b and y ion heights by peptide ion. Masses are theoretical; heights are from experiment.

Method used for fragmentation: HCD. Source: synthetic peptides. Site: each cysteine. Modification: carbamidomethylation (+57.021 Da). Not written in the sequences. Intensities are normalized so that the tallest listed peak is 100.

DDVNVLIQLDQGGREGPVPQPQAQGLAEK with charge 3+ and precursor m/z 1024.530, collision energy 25
147.113(14) y(1)
231.061(15) b(2)
330.130(23) b(3)
444.173(54) b(4)
543.241(67) b(5)
656.325(56) b(6)
909.977(22) y(18)(2+)
941.505(49) y(9)
974.006(34) y(19)(2+)
1031.519(75) y(20)(2+)
1088.061(48) y(21)(2+)
1152.091(56) y(22)(2+)
1166.616(48) y(11)
1208.633(61) y(23)(2+)
1265.175(73) y(24)(2+)
1265.685(100) y(12)
1314.709(21) y(25)(2+)

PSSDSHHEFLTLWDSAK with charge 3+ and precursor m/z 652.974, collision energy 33
147.113(100) y(1)
185.092(41) b(2)
218.150(23) y(2)
305.182(62) y(3)
374.654(21) b(7)(2+)
420.209(37) y(4)
439.175(43) b(8)(2+)
512.710(41) b(9)(2+)
569.252(18) b(10)(2+)
606.288(44) y(5)
619.775(18) b(11)(2+)
673.841(21) y(11)(2+)
719.372(44) y(6)
742.370(56) y(12)(2+)
785.886(19) y(13)(2+)
820.420(52) y(7)
886.916(35) y(15)(2+)
930.432(79) y(16)(2+)
933.504(30) y(8)
1080.572(33) y(9)
1209.615(25) y(10)

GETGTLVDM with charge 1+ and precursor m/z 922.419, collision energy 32
150.058(21) y(1)
187.071(53) b(2)
265.085(90) y(2)
288.119(89) b(3)
345.140(43) b(4)
364.154(25) y(3)
446.188(100) b(5)
477.238(13) y(4)
559.272(89) b(6)
658.341(27) b(7)

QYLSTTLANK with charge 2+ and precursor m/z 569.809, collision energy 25
147.113(7) y(1)
261.156(17) y(2)
292.129(28) b(2)
324.190(1) y(6)(2+)
332.193(22) y(3)
367.706(3) y(7)(2+)
405.213(15) b(3)
424.248(10) y(8)(2+)
445.277(14) y(4)
492.245(2) b(4)
505.779(1) y(9)(2+)
546.325(30) y(5)
593.293(1) b(5)
647.372(43) y(6)
694.341(1) b(6)
734.404(100) y(7)
847.488(61) y(8)
992.505(1) b(9)
1010.552(6) y(9)

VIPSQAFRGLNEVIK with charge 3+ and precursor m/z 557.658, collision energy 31
147.113(8) y(1)
213.160(15) b(2)
260.197(8) y(2)
310.213(1) b(3)
359.265(2) y(3)
464.782(1) y(8)(2+)
488.308(1) y(4)
525.303(1) b(5)
535.311(1) b(10)(2+)
538.317(1) y(9)(2+)
573.835(3) y(10)(2+)
602.351(1) y(5)
637.864(8) y(11)(2+)
656.854(2) b(12)(2+)
681.380(21) y(12)(2+)
729.907(100) y(13)(2+)
772.456(1) y(7)
786.449(1) y(14)(2+)
928.557(1) y(8)
1075.626(1) y(9)
1146.663(1) y(10)
1312.701(2) b(12)
1361.754(1) y(12)

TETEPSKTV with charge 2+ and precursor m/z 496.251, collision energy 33
118.086(5) y(1)
219.134(12) y(2)
231.098(85) b(2)
266.160(9) y(5)(2+)
332.145(13) b(3)
347.229(13) y(3)
381.206(1) y(7)(2+)
434.261(6) y(4)
437.711(2) b(8)(2+)
461.188(2) b(4)
531.314(100) y(5)
660.356(6) y(6)
761.404(32) y(7)
773.368(2) b(7)
874.415(4) b(8)
890.447(3) y(8)

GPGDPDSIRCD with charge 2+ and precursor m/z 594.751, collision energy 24
134.045(1) y(1)
155.081(10) b(2)
212.103(10) b(3)
294.075(3) y(2)
327.130(97) b(4)
424.183(2) b(5)
431.690(18) y(7)(2+)
448.217(1) b(9)(2+)
450.177(8) y(3)
489.203(2) y(8)(2+)
517.714(1) y(9)(2+)
528.232(4) b(10)(2+)
539.210(3) b(6)
563.261(3) y(4)
566.240(17) y(10)(2+)
626.242(1) b(7)
650.293(9) y(5)
739.326(2) b(8)
765.320(4) y(6)
862.372(100) y(7)
895.427(2) b(9)
977.399(4) y(8)
1034.421(11) y(9)

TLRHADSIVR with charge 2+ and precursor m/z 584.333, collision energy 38
175.119(100) y(1)
215.139(12) b(2)
274.187(7) y(2)
347.685(14) b(6)(2+)
371.240(26) b(3)
387.271(3) y(3)
391.201(28) b(7)(2+)
399.217(28) y(7)(2+)
447.743(5) b(8)(2+)
474.303(92) y(4)
477.267(10) y(8)(2+)
497.277(1) b(9)(2+)
508.299(5) b(4)
533.809(6) y(9)(2+)
579.336(4) b(5)
589.330(18) y(5)
660.367(38) y(6)
694.363(57) b(6)
781.395(24) b(7)
797.426(53) y(7)
894.479(21) b(8)
993.548(8) b(9)

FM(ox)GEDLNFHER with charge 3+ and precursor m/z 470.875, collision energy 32
175.119(53) y(1)
221.114(29) y(3)(2+)
294.648(21) y(4)(2+)
295.111(24) b(2)
304.162(62) y(2)
351.670(18) y(5)(2+)
408.212(26) y(6)(2+)
441.220(100) y(3)
465.725(28) y(7)(2+)
481.175(4) b(4)
530.246(8) y(8)(2+)
554.232(1) b(9)(2+)
558.757(42) y(9)(2+)
588.289(74) y(4)
596.202(11) b(5)
632.275(8) y(10)(2+)
702.332(73) y(5)
709.286(1) b(6)
815.416(22) y(6)
823.329(2) b(7)
930.443(33) y(7)
970.398(1) b(8)
1059.485(4) y(8)
1116.507(5) y(9)

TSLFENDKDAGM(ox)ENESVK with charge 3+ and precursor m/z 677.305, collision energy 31
147.113(25) y(1)
189.087(59) b(2)
246.181(13) y(2)
302.171(18) b(3)
333.213(23) y(3)
426.692(3) y(7)(2+)
449.239(3) b(4)
455.203(2) y(8)(2+)
462.256(8) y(4)
490.721(1) y(9)(2+)
525.741(1) b(9)(2+)
576.299(14) y(5)
578.282(1) b(5)
612.282(14) y(11)(2+)
669.796(12) y(12)(2+)
705.341(16) y(6)
726.817(38) y(13)(2+)
727.809(9) b(13)(2+)
791.339(56) y(14)(2+)
849.352(1) b(15)(2+)
852.377(7) y(7)
864.873(100) y(15)(2+)
909.398(24) y(8)
921.415(35) y(16)(2+)
935.447(1) b(8)
964.931(13) y(17)(2+)
980.435(19) y(9)
1050.474(2) b(9)
1095.462(26) y(10)
1223.557(5) y(11)
1338.584(2) y(12)
1452.627(2) y(13)

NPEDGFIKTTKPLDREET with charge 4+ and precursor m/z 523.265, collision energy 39
120.066(12) y(1)
212.103(2) b(2)
430.211(40) y(7)(2+)
494.259(6) y(8)(2+)
534.252(16) y(4)
544.783(3) y(9)(2+)
545.630(4) y(14)(3+)
583.972(2) y(15)(3+)
595.307(15) y(10)(2+)
649.279(27) y(5)
659.354(18) y(11)(2+)
715.896(5) y(12)(2+)
762.363(28) y(6)
817.941(5) y(14)(2+)
859.416(100) y(7)
875.455(3) y(15)(2+)
987.511(7) y(8)
1088.558(7) y(9)
1189.606(7) y(10)
1317.701(2) y(11)

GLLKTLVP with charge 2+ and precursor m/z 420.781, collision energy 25
116.071(100) y(1)
171.113(4) b(2)
215.139(5) y(2)
284.197(1) b(3)
412.292(3) b(4)
513.340(4) b(5)
557.366(1) y(5)
626.424(26) b(6)
670.450(1) y(6)
725.492(36) b(7)